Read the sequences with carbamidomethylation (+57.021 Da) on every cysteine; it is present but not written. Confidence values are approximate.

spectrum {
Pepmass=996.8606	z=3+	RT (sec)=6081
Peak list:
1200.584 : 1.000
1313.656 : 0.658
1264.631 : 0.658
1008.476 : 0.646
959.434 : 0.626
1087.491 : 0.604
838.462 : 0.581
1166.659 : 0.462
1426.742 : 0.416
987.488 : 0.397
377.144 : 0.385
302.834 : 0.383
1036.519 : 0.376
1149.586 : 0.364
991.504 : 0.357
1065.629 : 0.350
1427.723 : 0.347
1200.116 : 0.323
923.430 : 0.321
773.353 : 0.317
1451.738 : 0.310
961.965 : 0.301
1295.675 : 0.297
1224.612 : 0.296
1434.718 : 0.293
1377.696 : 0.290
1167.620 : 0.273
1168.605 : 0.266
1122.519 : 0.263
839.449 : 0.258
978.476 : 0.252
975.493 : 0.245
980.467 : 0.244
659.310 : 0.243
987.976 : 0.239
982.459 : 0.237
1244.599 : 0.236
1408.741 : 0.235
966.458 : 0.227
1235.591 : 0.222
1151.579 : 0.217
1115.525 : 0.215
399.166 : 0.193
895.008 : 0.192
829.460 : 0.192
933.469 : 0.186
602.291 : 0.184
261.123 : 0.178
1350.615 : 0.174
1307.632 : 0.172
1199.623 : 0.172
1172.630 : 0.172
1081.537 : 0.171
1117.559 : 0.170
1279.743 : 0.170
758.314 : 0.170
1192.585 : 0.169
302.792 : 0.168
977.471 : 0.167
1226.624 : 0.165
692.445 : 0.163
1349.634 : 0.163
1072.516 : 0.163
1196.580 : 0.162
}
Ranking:
  SFNRGDVFLLDLGKLIIQWNGPESNR (confidence 99%)
Formula: C135H210N38O39
Theoretical neutral mass: 2987.5617 Da
Mass error: -0.6 ppm
Cleavages seen: 11 of 25
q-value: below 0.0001
Organism: Mus musculus
Precursor neutral mass: 2987.560 Da
Peak labels:
1200.584: y10
1313.656: y11
1264.631: b11
959.434: y8
1087.491: y9
838.462: b15²⁺
1426.742: y12
1036.519: b9
923.430: b8
773.353: y7
659.310: y6
1408.741: y12-H2O
895.008: b16²⁺
829.460: b15-H2O²⁺
602.291: y5

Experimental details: Derived from Mus musculus. Protein digestion was performed with trypsin. MS/MS fragmentation: HCD.